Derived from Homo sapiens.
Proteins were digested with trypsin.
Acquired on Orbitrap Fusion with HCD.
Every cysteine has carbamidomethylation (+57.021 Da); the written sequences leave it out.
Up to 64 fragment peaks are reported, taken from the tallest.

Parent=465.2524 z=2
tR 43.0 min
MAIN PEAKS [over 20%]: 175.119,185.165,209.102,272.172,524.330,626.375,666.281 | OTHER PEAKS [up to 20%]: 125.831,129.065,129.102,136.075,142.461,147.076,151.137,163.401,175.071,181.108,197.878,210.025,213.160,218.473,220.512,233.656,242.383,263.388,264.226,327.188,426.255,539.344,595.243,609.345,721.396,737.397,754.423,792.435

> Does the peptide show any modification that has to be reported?
Yes, modified as follows: a SILAC label on K9.

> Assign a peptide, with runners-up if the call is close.
HAAADEALK(+4.03)
Match confidence: 99%

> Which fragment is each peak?
y1 +K(+4.03) (151.137), y7 (721.396), y8 +A (792.435), b2 +HA (209.102), b6 (595.243), b7 +A (666.281), a2 (181.108)

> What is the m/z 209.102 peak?
The ion at m/z 209.102 is b2, corresponding to the first 2 residues (HA), charge 1+.